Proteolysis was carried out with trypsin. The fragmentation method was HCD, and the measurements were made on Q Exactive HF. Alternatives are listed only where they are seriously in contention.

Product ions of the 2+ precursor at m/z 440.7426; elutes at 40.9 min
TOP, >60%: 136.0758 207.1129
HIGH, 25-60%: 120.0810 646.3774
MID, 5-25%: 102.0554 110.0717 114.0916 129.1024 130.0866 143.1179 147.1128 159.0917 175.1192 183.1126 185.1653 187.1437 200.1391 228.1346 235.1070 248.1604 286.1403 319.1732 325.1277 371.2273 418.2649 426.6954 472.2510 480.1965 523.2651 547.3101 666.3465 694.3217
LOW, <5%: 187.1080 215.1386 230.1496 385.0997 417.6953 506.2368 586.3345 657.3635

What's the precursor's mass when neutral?
The neutral mass is 879.471 Da, from (m/z − 1.00728) × 2.

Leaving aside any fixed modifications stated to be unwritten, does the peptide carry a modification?
Modifications to report: none.

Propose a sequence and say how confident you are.
AYVEGITK (confidence 99%)

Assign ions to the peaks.
136.0758 imm Y, 207.1129 a2, 646.3774 y6, 129.1024 y1-H2O, 547.3101 y5, 147.1128 y1, 248.1604 y2, 235.1070 b2, 418.2649 y4, 130.0866 y1-NH3, 286.1403 int. VEG, 102.0554 imm E, 187.1437 int. IT-CO, 215.1386 int. IT, 230.1496 y2-H2O
Probably co-isolated: HGGGGGGFGGGGFGSR, charge 3, m/z 440.87; its peaks: 175.1192 y1, 319.1732 y3, 480.1965 b7, 523.2651 y5, 694.3217 y8